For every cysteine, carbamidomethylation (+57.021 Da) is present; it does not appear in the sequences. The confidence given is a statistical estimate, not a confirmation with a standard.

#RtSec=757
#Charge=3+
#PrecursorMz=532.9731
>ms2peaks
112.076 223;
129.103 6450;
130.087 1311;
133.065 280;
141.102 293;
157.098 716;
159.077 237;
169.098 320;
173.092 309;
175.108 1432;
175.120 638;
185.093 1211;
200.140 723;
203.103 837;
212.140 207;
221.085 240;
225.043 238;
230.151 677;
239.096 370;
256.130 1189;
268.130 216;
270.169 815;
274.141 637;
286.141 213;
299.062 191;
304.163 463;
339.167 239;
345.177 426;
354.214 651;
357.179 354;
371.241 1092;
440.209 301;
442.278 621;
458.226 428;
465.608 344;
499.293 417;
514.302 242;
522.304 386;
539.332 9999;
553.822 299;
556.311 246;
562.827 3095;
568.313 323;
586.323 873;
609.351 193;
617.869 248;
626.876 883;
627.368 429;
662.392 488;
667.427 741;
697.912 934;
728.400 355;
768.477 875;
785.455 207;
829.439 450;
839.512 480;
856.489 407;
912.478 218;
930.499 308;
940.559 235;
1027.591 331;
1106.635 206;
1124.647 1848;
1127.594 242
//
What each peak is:
internal-PA-CO 141.102
internal-PA 169.098
internal-TA 173.092
a2 175.108
y1 175.120
b2-H2O 185.093
internal-AK 200.140
b2 203.103
internal-TK-H2O 212.140
internal-TK 230.151
b3-H2O 256.130
internal-PST-H2O 268.130
y5^2 270.169
b3 274.141
internal-PST 286.141
b4 345.177
y3-NH3 354.214
internal-PSTA 357.179
y3 371.241
y4 442.278
internal-PSTAT 458.226
y14^3 465.608
y15^3 499.293
y10^2 514.302
y5-NH3 522.304
y5 539.332
y11-H2O^2 553.822
y11^2 562.827
internal-PSTATK 586.323
y12-H2O^2 617.869
y12^2 626.876
y13^2 662.392
y6 667.427
y14^2 697.912
y7 768.477
b9 829.439
y8 839.512
b10-H2O 912.478
b10 930.499
y9 940.559
y10 1027.591
y11-H2O 1106.635
y11 1124.647
Peptide call: TTAAKPSTATKPAPVR
Certainty: 0.99
PTMs: none
Chemical formula: C69H121N21O22
Share of listed intensity explained: 73%
Bonds covered: 14 of 15
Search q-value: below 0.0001

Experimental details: The sample analysed here came from Fusarium graminearum. Conditions of this sample: extract: stress granule-enriched fraction. Cleavage enzyme: trypsin. Instrument used: Q Exactive.